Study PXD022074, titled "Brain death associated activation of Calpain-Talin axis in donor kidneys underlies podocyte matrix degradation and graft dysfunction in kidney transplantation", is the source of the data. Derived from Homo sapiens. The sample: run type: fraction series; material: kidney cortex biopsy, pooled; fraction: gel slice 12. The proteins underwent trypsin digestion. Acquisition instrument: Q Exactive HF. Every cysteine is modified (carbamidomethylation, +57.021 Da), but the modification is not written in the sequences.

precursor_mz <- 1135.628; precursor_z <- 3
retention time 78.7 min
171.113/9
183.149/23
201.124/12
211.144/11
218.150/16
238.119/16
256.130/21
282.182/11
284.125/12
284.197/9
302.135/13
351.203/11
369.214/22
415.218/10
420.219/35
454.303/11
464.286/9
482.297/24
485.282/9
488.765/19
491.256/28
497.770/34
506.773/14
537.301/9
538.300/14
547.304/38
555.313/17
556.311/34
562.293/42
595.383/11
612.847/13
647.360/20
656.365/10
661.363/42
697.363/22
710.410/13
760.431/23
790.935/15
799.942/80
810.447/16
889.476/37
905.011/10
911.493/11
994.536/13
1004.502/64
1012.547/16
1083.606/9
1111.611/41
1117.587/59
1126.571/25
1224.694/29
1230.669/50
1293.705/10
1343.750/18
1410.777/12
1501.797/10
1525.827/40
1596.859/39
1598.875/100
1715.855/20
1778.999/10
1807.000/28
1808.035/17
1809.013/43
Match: SQRLPDLTTVISVDAPLPGTLLLDEVVAAGSTR [99%]
Modified residues: none | Intensity explained: 85% | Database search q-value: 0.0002 | Source protein: Medium-chain acyl-CoA ligase ACSF2, mitochondrial (ACSF2, Q96CM8) | Organism: Homo sapiens | Neutral mass: 3403.862 Da | Order not fixed by the main ion series: S1-L4, P5-D6, V13-D14, P16-L17, P18-T20, G30-R33
Peak labels: 171.113 [VA internal]; 183.149 [LP-CO internal]; 201.124 [TV internal]; 211.144 [LP internal]; 238.119 [PGT-H2O internal]; 256.130 [PGT internal]; 282.182 [APL internal]; 284.125 [DAP internal]; 302.135 [SVD internal]; 369.214 [LPGT internal]; 415.218 [ISVD internal]; 420.219 [y_4]; 482.297 [PGTLL internal]; 485.282 [b_4]; 491.256 [y_5]; 497.770 [b_9-H2O 2+]; 506.773 [b_9 2+]; 547.304 [b_10-H2O 2+]; 556.311 [b_10 2+]; 562.293 [y_6]; 595.383 [PGTLLL internal]; 612.847 [b_11 2+]; 647.360 [b_12-H2O 2+]; 656.365 [b_12 2+]; 661.363 [y_7]; 697.363 [b_6]; 760.431 [y_8]; 790.935 [y_16-H2O 2+]; 799.942 [y_16 2+]; 810.447 [b_7]; 889.476 [y_9]; 905.011 [y_18 2+]; 911.493 [b_8]; 994.536 [b_9-H2O]; 1004.502 [y_10]; 1012.547 [b_9]; 1111.611 [b_10]; 1117.587 [y_11]; 1224.694 [b_11]; 1230.669 [y_12]; 1293.705 [b_12-H2O]; 1343.750 [y_13]; 1525.827 [b_14]; 1596.859 [b_15]; 1598.875 [y_16]; 1778.999 [a_17]; 1807.000 [b_17]; 1809.013 [y_18]